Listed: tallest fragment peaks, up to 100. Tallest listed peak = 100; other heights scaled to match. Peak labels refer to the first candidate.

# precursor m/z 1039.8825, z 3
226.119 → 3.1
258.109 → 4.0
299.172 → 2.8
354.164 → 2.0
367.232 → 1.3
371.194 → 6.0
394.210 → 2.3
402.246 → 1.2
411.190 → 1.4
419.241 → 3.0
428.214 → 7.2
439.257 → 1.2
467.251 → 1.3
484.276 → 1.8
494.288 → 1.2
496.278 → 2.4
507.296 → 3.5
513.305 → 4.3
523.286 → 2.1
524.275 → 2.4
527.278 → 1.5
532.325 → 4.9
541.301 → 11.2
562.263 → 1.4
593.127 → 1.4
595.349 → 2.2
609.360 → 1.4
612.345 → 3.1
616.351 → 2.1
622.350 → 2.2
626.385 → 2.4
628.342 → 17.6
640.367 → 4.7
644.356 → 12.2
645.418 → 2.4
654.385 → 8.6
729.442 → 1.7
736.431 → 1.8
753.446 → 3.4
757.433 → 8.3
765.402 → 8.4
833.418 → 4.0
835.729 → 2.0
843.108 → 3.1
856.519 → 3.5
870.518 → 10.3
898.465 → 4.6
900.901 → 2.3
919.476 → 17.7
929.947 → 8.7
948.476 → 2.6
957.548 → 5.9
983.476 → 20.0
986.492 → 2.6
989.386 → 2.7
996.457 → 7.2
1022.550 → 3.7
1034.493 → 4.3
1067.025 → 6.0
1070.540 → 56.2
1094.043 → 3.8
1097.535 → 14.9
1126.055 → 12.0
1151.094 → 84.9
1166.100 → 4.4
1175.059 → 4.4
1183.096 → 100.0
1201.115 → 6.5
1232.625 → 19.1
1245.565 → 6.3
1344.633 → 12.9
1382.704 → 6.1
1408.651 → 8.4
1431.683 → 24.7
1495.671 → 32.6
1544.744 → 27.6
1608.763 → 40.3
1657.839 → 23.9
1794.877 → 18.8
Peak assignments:
226.119: PQ internal
258.109: QE internal
299.172: b3
371.194: IQE internal
394.210: PQPA internal
402.246: y3
411.190: b4-17
419.241: PALH internal
428.214: b4
484.276: IQEL internal
507.296: PQPAL internal
513.305: a5
523.286: b5-18
524.275: b5-17
532.325: PALHL internal
541.301: b5
626.385: a6
628.342: y5
644.356: PQPALH internal
654.385: b6
736.431: b7-17
753.446: b7
765.402: y6
919.476: y8-64
929.947: y15^2+
983.476: y8
986.492: y16^2+
1070.540: y18^2+
1126.055: y19-17^2+
1151.094: y20-64^2+
1183.096: y20^2+
1232.625: y21^2+
1245.565: y10
1344.633: y11-64
1408.651: y11
1495.671: y12
1544.744: y13-64
1608.763: y13
1657.839: y14-64
Interpretation: GIQELLVPQPALHLLSYFDAM[+15.9949]HPENLR
How sure: 99%
Calculated mass: 3116.6117 Da; Error: +4.5 ppm; Backbone bonds with an ion: 16 of 26; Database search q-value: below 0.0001; Observed mass: 3116.626 Da; Residues the ladder does not order: G1-Q3, P8-Q9, P10-A11, H13-L14, F18-D19, A20-M21, P23-E24, N25-R27

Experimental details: The study's record names Homo sapiens and Toxoplasma gondii RH. Recorded for this sample: strain: RH AP2XII-1 mAID / AP2XI-2 mAID; material: infected human foreskin fibroblast cells; genotype: AP2XII-1 and AP2XI-2 conditional double knockdown (auxin-inducible degron); treatment: indole-3-acetic acid (AP2 depletion); time: 48 h; medium: DMEM with 10% fetal bovine serum. Protease: trypsin. MS instrument: Q Exactive HF.